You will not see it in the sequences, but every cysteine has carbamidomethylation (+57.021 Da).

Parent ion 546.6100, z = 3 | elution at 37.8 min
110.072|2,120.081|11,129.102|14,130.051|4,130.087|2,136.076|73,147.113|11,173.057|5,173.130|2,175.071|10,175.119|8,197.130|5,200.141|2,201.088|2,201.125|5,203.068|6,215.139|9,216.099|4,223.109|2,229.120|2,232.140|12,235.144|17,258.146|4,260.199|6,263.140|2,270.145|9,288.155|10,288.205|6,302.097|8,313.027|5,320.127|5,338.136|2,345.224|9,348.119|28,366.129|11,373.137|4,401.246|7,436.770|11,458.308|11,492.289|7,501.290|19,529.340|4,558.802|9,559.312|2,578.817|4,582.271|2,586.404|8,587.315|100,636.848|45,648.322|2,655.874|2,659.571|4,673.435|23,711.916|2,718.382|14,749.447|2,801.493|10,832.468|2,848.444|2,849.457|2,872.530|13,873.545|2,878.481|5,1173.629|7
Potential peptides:
  DSYVGDEAQSKRGIL, very high
Modified residues: none
Molecular formula: C69H112N20O26
Calculated monoisotopic mass: 1636.8057 Da
Bond coverage: 10 of 14
Observed mass: 1636.808 Da
Explained peaks:
110.072|2 = ?,120.081|11 = ?,129.102|14 = ?,130.051|4 = ?,130.087|2 = ?,136.076|73 = imm Y,147.113|11 = ?,173.057|5 = GD internal,173.130|2 = ?,175.071|10 = a2,175.119|8 = ?,197.130|5 = ?,200.141|2 = ?,201.088|2 = EA internal,201.125|5 = ?,203.068|6 = b2,215.139|9 = ?,216.099|4 = QS internal,223.109|2 = ?,229.120|2 = ?,232.140|12 = ?,235.144|17 = YV-CO internal,258.146|4 = ?,260.199|6 = ?,263.140|2 = YV internal,270.145|9 = ?,288.155|10 = ?,288.205|6 = ?,302.097|8 = GDE internal,313.027|5 = ?,320.127|5 = ?,338.136|2 = a3,345.224|9 = ?,348.119|28 = b3-H2O,366.129|11 = b3,373.137|4 = GDEA internal,401.246|7 = y7++,436.770|11 = y8++,458.308|11 = y4,492.289|7 = y9-H2O++,501.290|19 = y9++,529.340|4 = ?,558.802|9 = y10++,559.312|2 = ?,578.817|4 = ?,582.271|2 = ?,586.404|8 = y5,587.315|100 = y11++,636.848|45 = y12++,648.322|2 = ?,655.874|2 = ?,659.571|4 = ?,673.435|23 = y6,711.916|2 = ?,718.382|14 = y13++,749.447|2 = ?,801.493|10 = y7,832.468|2 = ?,848.444|2 = ?,849.457|2 = ?,872.530|13 = y8,873.545|2 = ?,878.481|5 = ?,1173.629|7 = y11

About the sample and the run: The sample was taken from Homo sapiens. Fragmentation used: HCD.